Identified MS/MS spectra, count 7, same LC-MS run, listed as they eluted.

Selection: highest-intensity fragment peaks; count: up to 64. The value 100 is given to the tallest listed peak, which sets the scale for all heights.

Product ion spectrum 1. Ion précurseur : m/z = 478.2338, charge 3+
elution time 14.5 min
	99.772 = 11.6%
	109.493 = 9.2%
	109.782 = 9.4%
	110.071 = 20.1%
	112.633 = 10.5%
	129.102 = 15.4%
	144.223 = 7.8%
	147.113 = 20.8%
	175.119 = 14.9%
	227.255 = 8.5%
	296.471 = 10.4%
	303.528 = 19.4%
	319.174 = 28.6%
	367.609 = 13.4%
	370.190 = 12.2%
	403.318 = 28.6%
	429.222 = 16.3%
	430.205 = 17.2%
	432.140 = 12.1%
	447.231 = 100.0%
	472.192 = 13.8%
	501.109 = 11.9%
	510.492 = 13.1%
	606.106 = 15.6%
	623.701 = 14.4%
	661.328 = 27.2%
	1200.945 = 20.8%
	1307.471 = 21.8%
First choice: KKEEPC[Carbamidomethyl]DVQGSR [probable]
Labelled peaks:
	99.772 = 11.6% unknown
	109.493 = 9.2% unknown
	109.782 = 9.4% unknown
	110.071 = 20.1% unknown
	112.633 = 10.5% unknown
	129.102 = 15.4% b2 2+
	144.223 = 7.8% unknown
	147.113 = 20.8% unknown
	175.119 = 14.9% y1
	227.255 = 8.5% unknown
	296.471 = 10.4% unknown
	303.528 = 19.4% unknown
	319.174 = 28.6% y3
	367.609 = 13.4% unknown
	370.190 = 12.2% unknown
	403.318 = 28.6% unknown
	429.222 = 16.3% y4-H2O
	430.205 = 17.2% y4-NH3
	432.140 = 12.1% unknown
	447.231 = 100.0% y4
	472.192 = 13.8% unknown
	501.109 = 11.9% unknown
	510.492 = 13.1% unknown
	606.106 = 15.6% unknown
	623.701 = 14.4% unknown
	661.328 = 27.2% y6
	1200.945 = 20.8% unknown
	1307.471 = 21.8% unknown

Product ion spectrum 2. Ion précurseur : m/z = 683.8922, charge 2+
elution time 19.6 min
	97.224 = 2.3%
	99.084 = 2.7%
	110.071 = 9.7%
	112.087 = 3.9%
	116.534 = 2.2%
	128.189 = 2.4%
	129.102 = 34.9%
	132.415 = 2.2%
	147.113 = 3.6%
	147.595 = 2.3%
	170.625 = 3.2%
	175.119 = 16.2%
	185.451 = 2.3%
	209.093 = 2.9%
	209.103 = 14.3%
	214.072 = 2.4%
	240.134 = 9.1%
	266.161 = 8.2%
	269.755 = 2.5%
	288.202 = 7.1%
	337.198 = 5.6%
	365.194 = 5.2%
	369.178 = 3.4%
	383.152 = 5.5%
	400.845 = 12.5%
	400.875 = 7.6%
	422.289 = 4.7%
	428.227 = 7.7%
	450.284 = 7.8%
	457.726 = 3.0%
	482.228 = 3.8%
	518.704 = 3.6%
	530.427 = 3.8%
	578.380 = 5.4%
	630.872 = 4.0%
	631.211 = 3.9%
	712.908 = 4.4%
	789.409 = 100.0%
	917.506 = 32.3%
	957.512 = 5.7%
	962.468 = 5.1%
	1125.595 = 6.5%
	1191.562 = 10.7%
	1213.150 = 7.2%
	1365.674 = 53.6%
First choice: LKAHKPTSSELR [probable]
Labelled peaks:
	97.224 = 2.3% unknown
	99.084 = 2.7% unknown
	110.071 = 9.7% immonium H
	112.087 = 3.9% immonium R-NH3
	116.534 = 2.2% unknown
	128.189 = 2.4% unknown
	129.102 = 34.9% unknown
	132.415 = 2.2% unknown
	147.113 = 3.6% unknown
	147.595 = 2.3% unknown
	170.625 = 3.2% unknown
	175.119 = 16.2% y1
	185.451 = 2.3% unknown
	209.093 = 2.9% unknown
	209.103 = 14.3% internal-AH
	214.072 = 2.4% unknown
	240.134 = 9.1% unknown
	266.161 = 8.2% internal-HK
	269.755 = 2.5% unknown
	288.202 = 7.1% y2
	337.198 = 5.6% internal-KAH
	365.194 = 5.2% unknown
	369.178 = 3.4% unknown
	383.152 = 5.5% unknown
	400.845 = 12.5% unknown
	400.875 = 7.6% unknown
	422.289 = 4.7% a4
	428.227 = 7.7% unknown
	450.284 = 7.8% b4
	457.726 = 3.0% unknown
	482.228 = 3.8% unknown
	518.704 = 3.6% unknown
	530.427 = 3.8% unknown
	578.380 = 5.4% b5
	630.872 = 4.0% unknown
	631.211 = 3.9% unknown
	712.908 = 4.4% unknown
	789.409 = 100.0% y7
	917.506 = 32.3% y8
	957.512 = 5.7% unknown
	962.468 = 5.1% unknown
	1125.595 = 6.5% y10
	1191.562 = 10.7% unknown
	1213.150 = 7.2% unknown
	1365.674 = 53.6% unknown

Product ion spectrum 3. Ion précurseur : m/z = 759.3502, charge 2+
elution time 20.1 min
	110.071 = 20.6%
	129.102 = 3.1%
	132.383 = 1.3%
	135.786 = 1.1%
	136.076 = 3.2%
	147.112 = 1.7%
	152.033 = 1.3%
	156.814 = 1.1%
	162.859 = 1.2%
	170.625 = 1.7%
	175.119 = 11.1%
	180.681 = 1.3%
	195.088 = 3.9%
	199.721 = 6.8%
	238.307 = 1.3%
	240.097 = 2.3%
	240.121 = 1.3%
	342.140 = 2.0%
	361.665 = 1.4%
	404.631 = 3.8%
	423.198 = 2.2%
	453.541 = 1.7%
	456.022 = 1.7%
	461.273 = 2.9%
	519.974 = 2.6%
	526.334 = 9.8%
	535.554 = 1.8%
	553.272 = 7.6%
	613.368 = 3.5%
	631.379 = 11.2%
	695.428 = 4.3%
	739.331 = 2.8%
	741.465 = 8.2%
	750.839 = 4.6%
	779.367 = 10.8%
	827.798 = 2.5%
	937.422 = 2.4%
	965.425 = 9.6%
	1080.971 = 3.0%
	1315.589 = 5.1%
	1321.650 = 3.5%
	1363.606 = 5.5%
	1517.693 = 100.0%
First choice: HGEVC[Carbamidomethyl]RPEGASYR [probable]
Labelled peaks:
	110.071 = 20.6% immonium H
	129.102 = 3.1% unknown
	132.383 = 1.3% unknown
	135.786 = 1.1% unknown
	136.076 = 3.2% immonium Y
	147.112 = 1.7% unknown
	152.033 = 1.3% unknown
	156.814 = 1.1% unknown
	162.859 = 1.2% unknown
	170.625 = 1.7% unknown
	175.119 = 11.1% y1
	180.681 = 1.3% unknown
	195.088 = 3.9% b2
	199.721 = 6.8% unknown
	238.307 = 1.3% unknown
	240.097 = 2.3% unknown
	240.121 = 1.3% unknown
	342.140 = 2.0% unknown
	361.665 = 1.4% unknown
	404.631 = 3.8% unknown
	423.198 = 2.2% b4
	453.541 = 1.7% unknown
	456.022 = 1.7% unknown
	461.273 = 2.9% unknown
	519.974 = 2.6% unknown
	526.334 = 9.8% unknown
	535.554 = 1.8% unknown
	553.272 = 7.6% y5
	613.368 = 3.5% unknown
	631.379 = 11.2% unknown
	695.428 = 4.3% unknown
	739.331 = 2.8% b6
	741.465 = 8.2% unknown
	750.839 = 4.6% prec-NH3 2+
	779.367 = 10.8% y7
	827.798 = 2.5% unknown
	937.422 = 2.4% unknown
	965.425 = 9.6% b8
	1080.971 = 3.0% unknown
	1315.589 = 5.1% unknown
	1321.650 = 3.5% unknown
	1363.606 = 5.5% y12-NH3
	1517.693 = 100.0% prec

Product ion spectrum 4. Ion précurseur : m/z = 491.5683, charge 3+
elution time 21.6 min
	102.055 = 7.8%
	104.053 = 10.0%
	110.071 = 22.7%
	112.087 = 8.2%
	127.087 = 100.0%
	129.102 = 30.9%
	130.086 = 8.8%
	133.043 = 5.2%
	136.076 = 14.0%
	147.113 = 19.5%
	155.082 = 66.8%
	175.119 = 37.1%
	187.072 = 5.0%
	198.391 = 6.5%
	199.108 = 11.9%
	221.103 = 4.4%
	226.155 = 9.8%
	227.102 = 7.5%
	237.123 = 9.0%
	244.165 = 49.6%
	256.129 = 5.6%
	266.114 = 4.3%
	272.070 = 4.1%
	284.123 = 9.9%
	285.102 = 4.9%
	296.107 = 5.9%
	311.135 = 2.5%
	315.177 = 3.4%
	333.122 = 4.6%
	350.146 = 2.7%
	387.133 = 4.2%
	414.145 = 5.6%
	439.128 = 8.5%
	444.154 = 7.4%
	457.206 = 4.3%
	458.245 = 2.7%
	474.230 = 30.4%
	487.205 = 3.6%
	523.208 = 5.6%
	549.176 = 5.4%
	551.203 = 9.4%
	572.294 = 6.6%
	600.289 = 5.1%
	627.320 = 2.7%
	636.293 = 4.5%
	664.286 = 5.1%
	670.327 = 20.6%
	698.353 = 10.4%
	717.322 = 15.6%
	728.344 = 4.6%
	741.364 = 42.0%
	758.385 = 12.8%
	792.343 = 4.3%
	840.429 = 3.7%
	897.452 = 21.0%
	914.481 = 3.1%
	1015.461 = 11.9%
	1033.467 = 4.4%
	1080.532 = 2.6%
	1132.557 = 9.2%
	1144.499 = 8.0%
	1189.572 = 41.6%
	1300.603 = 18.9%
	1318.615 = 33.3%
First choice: GPEGSMGVAGRP[Oxidation]GER [probable]
Labelled peaks:
	102.055 = 7.8% immonium E
	104.053 = 10.0% immonium M
	110.071 = 22.7% unknown
	112.087 = 8.2% immonium R-NH3
	127.087 = 100.0% a2
	129.102 = 30.9% unknown
	130.086 = 8.8% unknown
	133.043 = 5.2% unknown
	136.076 = 14.0% unknown
	147.113 = 19.5% unknown
	155.082 = 66.8% b2
	175.119 = 37.1% y1
	187.072 = 5.0% internal-EG
	198.391 = 6.5% unknown
	199.108 = 11.9% internal-PE-CO
	221.103 = 4.4% unknown
	226.155 = 9.8% unknown
	227.102 = 7.5% internal-PE
	237.123 = 9.0% unknown
	244.165 = 49.6% unknown
	256.129 = 5.6% a3
	266.114 = 4.3% b3-H2O
	272.070 = 4.1% unknown
	284.123 = 9.9% b3
	285.102 = 4.9% unknown
	296.107 = 5.9% unknown
	311.135 = 2.5% unknown
	315.177 = 3.4% unknown
	333.122 = 4.6% internal-GSMG
	350.146 = 2.7% unknown
	387.133 = 4.2% unknown
	414.145 = 5.6% unknown
	439.128 = 8.5% unknown
	444.154 = 7.4% unknown
	457.206 = 4.3% y4-NH3
	458.245 = 2.7% unknown
	474.230 = 30.4% y4
	487.205 = 3.6% unknown
	523.208 = 5.6% unknown
	549.176 = 5.4% unknown
	551.203 = 9.4% unknown
	572.294 = 6.6% unknown
	600.289 = 5.1% unknown
	627.320 = 2.7% unknown
	636.293 = 4.5% unknown
	664.286 = 5.1% unknown
	670.327 = 20.6% y6-NH3
	698.353 = 10.4% unknown
	717.322 = 15.6% unknown
	728.344 = 4.6% unknown
	741.364 = 42.0% y7-NH3
	758.385 = 12.8% y7
	792.343 = 4.3% unknown
	840.429 = 3.7% y8-NH3
	897.452 = 21.0% y9-NH3
	914.481 = 3.1% y9
	1015.461 = 11.9% unknown
	1033.467 = 4.4% unknown
	1080.532 = 2.6% unknown
	1132.557 = 9.2% y11
	1144.499 = 8.0% unknown
	1189.572 = 41.6% y12
	1300.603 = 18.9% y13-H2O
	1318.615 = 33.3% y13
Further peaks fit a co-eluting peptide: HM[Oxidation]EHIQC[Carbamidomethyl]YDPK, 3+, precursor 491.88. Ions: y1 147.113, y2 244.165, b2 285.102, b3 414.145, b4 551.203, b5 664.286, b6 792.343

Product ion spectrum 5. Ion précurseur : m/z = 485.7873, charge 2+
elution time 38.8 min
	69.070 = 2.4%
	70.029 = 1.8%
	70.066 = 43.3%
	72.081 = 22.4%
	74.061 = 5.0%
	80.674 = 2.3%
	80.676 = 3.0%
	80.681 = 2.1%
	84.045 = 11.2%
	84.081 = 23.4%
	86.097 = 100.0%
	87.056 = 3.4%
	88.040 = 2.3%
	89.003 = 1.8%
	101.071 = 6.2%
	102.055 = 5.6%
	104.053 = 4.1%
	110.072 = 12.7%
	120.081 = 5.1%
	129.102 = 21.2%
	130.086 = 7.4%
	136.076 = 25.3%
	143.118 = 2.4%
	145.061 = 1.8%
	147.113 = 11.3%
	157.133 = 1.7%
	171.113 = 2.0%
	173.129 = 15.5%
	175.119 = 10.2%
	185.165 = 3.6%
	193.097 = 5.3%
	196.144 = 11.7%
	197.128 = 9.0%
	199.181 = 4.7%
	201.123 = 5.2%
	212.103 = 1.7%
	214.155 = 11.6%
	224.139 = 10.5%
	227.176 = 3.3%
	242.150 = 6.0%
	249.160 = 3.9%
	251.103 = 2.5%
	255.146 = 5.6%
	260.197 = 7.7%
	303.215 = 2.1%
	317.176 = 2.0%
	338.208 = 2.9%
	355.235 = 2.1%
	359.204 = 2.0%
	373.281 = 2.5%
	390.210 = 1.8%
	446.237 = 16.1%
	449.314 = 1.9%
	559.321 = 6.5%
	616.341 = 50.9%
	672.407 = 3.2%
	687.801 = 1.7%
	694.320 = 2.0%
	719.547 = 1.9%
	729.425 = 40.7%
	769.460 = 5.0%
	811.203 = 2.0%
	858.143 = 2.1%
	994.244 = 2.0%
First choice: QLIGISSPR [confident]
Labelled peaks:
	69.070 = 2.4% unknown
	70.029 = 1.8% unknown
	70.066 = 43.3% immonium P
	72.081 = 22.4% unknown
	74.061 = 5.0% unknown
	80.674 = 2.3% unknown
	80.676 = 3.0% unknown
	80.681 = 2.1% unknown
	84.045 = 11.2% immonium Q-NH3
	84.081 = 23.4% unknown
	86.097 = 100.0% immonium L/I
	87.056 = 3.4% unknown
	88.040 = 2.3% unknown
	89.003 = 1.8% unknown
	101.071 = 6.2% a1
	102.055 = 5.6% unknown
	104.053 = 4.1% unknown
	110.072 = 12.7% unknown
	120.081 = 5.1% unknown
	129.102 = 21.2% unknown
	130.086 = 7.4% unknown
	136.076 = 25.3% unknown
	143.118 = 2.4% internal-IG-CO
	145.061 = 1.8% unknown
	147.113 = 11.3% unknown
	157.133 = 1.7% unknown
	171.113 = 2.0% internal-IG
	173.129 = 15.5% internal-IS-CO
	175.119 = 10.2% y1
	185.165 = 3.6% unknown
	193.097 = 5.3% unknown
	196.144 = 11.7% unknown
	197.128 = 9.0% unknown
	199.181 = 4.7% internal-LI-CO
	201.123 = 5.2% internal-IS
	212.103 = 1.7% unknown
	214.155 = 11.6% a2
	224.139 = 10.5% b2-H2O
	227.176 = 3.3% internal-LI
	242.150 = 6.0% b2
	249.160 = 3.9% unknown
	251.103 = 2.5% unknown
	255.146 = 5.6% y2-NH3
	260.197 = 7.7% unknown
	303.215 = 2.1% unknown
	317.176 = 2.0% unknown
	338.208 = 2.9% b3-NH3
	355.235 = 2.1% b3
	359.204 = 2.0% y3
	373.281 = 2.5% unknown
	390.210 = 1.8% unknown
	446.237 = 16.1% y4
	449.314 = 1.9% unknown
	559.321 = 6.5% y5
	616.341 = 50.9% y6
	672.407 = 3.2% unknown
	687.801 = 1.7% unknown
	694.320 = 2.0% unknown
	719.547 = 1.9% unknown
	729.425 = 40.7% y7
	769.460 = 5.0% unknown
	811.203 = 2.0% unknown
	858.143 = 2.1% unknown
	994.244 = 2.0% unknown

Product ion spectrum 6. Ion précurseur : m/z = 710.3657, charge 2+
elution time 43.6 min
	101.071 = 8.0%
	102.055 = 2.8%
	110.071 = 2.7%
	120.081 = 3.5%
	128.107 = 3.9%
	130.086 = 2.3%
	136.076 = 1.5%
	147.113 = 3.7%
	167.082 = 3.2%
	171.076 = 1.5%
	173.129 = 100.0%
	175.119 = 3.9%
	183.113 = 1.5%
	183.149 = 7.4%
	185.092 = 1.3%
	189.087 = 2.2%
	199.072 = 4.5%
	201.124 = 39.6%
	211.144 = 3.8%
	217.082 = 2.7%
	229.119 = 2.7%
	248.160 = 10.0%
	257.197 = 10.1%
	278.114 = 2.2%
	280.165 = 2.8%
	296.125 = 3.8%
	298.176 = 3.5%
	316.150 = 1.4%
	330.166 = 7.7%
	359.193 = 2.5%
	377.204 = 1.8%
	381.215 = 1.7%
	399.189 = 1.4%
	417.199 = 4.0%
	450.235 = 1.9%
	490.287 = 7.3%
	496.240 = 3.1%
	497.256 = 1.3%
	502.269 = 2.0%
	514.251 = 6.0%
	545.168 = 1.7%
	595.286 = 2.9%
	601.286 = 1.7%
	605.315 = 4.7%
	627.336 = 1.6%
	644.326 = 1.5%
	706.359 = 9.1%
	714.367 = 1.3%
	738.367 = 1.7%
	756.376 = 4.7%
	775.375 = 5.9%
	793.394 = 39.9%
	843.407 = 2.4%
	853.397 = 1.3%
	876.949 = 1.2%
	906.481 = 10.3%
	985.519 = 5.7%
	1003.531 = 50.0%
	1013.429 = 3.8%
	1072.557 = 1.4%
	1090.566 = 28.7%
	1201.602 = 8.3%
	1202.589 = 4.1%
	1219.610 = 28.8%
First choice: TVESPLSTDLETK [confident]
Labelled peaks:
	101.071 = 8.0% unknown
	102.055 = 2.8% immonium E
	110.071 = 2.7% unknown
	120.081 = 3.5% unknown
	128.107 = 3.9% unknown
	130.086 = 2.3% y1-NH3
	136.076 = 1.5% unknown
	147.113 = 3.7% y1
	167.082 = 3.2% internal-SP-H2O
	171.076 = 1.5% internal-ST-H2O
	173.129 = 100.0% a2
	175.119 = 3.9% unknown
	183.113 = 1.5% b2-H2O
	183.149 = 7.4% internal-PL-CO
	185.092 = 1.3% internal-SP
	189.087 = 2.2% internal-ST
	199.072 = 4.5% internal-ES-H2O
	201.124 = 39.6% b2
	211.144 = 3.8% internal-PL
	217.082 = 2.7% internal-ES
	229.119 = 2.7% internal-VE
	248.160 = 10.0% y2
	257.197 = 10.1% unknown
	278.114 = 2.2% unknown
	280.165 = 2.8% internal-SPL-H2O
	296.125 = 3.8% unknown
	298.176 = 3.5% internal-SPL
	316.150 = 1.4% internal-VES
	330.166 = 7.7% b3
	359.193 = 2.5% y3-H2O
	377.204 = 1.8% y3
	381.215 = 1.7% unknown
	399.189 = 1.4% b4-H2O
	417.199 = 4.0% b4
	450.235 = 1.9% unknown
	490.287 = 7.3% y4
	496.240 = 3.1% b5-H2O
	497.256 = 1.3% unknown
	502.269 = 2.0% y9 2+
	514.251 = 6.0% b5
	545.168 = 1.7% unknown
	595.286 = 2.9% unknown
	601.286 = 1.7% unknown
	605.315 = 4.7% y5
	627.336 = 1.6% b6
	644.326 = 1.5% unknown
	706.359 = 9.1% y6
	714.367 = 1.3% b7
	738.367 = 1.7% unknown
	756.376 = 4.7% unknown
	775.375 = 5.9% unknown
	793.394 = 39.9% y7
	843.407 = 2.4% unknown
	853.397 = 1.3% unknown
	876.949 = 1.2% unknown
	906.481 = 10.3% y8
	985.519 = 5.7% y9-H2O
	1003.531 = 50.0% y9
	1013.429 = 3.8% unknown
	1072.557 = 1.4% y10-H2O
	1090.566 = 28.7% y10
	1201.602 = 8.3% y11-H2O
	1202.589 = 4.1% y11-NH3
	1219.610 = 28.8% y11

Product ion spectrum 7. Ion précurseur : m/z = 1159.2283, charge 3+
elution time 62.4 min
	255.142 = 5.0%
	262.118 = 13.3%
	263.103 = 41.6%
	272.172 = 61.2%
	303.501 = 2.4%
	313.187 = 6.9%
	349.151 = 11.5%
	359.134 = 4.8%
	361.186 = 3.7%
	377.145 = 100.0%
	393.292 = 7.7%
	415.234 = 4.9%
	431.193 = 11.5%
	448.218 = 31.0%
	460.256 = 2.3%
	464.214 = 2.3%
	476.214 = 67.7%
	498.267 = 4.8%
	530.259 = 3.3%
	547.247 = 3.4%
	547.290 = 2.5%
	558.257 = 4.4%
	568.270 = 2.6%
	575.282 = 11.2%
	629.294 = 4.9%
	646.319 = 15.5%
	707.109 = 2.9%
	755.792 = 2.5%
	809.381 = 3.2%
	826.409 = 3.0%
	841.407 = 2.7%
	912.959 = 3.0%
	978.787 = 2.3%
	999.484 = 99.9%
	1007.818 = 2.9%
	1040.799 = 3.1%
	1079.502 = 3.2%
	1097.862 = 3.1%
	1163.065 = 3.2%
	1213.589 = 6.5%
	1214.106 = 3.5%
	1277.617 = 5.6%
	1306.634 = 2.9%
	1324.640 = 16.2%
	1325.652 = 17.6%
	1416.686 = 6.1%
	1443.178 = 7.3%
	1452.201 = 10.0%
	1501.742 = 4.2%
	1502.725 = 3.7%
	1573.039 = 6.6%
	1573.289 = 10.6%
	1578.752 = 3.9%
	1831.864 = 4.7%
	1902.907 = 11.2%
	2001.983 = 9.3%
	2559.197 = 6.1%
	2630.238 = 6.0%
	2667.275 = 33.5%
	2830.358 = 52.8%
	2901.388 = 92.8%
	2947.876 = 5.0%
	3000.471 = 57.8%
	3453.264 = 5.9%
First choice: DFNVVAYNQTMQQIAASNRPIDVNSNSPEPR [probable]
Labelled peaks:
	255.142 = 5.0% y2-NH3
	262.118 = 13.3% internal-FN
	263.103 = 41.6% b2
	272.172 = 61.2% y2
	303.501 = 2.4% unknown
	313.187 = 6.9% internal-NVV
	349.151 = 11.5% a3
	359.134 = 4.8% b3-H2O
	361.186 = 3.7% internal-FNV
	377.145 = 100.0% b3
	393.292 = 7.7% unknown
	415.234 = 4.9% unknown
	431.193 = 11.5% unknown
	448.218 = 31.0% a4
	460.256 = 2.3% internal-FNVV
	464.214 = 2.3% unknown
	476.214 = 67.7% b4
	498.267 = 4.8% y4
	530.259 = 3.3% unknown
	547.247 = 3.4% unknown
	547.290 = 2.5% a5
	558.257 = 4.4% b5-NH3
	568.270 = 2.6% y5-NH3
	575.282 = 11.2% b5
	629.294 = 4.9% b6-NH3
	646.319 = 15.5% b6
	707.109 = 2.9% unknown
	755.792 = 2.5% unknown
	809.381 = 3.2% b7
	826.409 = 3.0% unknown
	841.407 = 2.7% unknown
	912.959 = 3.0% unknown
	978.787 = 2.3% unknown
	999.484 = 99.9% y9
	1007.818 = 2.9% unknown
	1040.799 = 3.1% unknown
	1079.502 = 3.2% unknown
	1097.862 = 3.1% unknown
	1163.065 = 3.2% unknown
	1213.589 = 6.5% unknown
	1214.106 = 3.5% unknown
	1277.617 = 5.6% unknown
	1306.634 = 2.9% y12-H2O
	1324.640 = 16.2% y12
	1325.652 = 17.6% y12 M+1
	1416.686 = 6.1% unknown
	1443.178 = 7.3% unknown
	1452.201 = 10.0% unknown
	1501.742 = 4.2% unknown
	1502.725 = 3.7% unknown
	1573.039 = 6.6% unknown
	1573.289 = 10.6% unknown
	1578.752 = 3.9% unknown
	1831.864 = 4.7% unknown
	1902.907 = 11.2% unknown
	2001.983 = 9.3% unknown
	2559.197 = 6.1% unknown
	2630.238 = 6.0% unknown
	2667.275 = 33.5% y24
	2830.358 = 52.8% y25
	2901.388 = 92.8% y26
	2947.876 = 5.0% unknown
	3000.471 = 57.8% y27
	3453.264 = 5.9% unknown

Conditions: The analysed material came from Schistosoma mansoni. Cleaved with trypsin.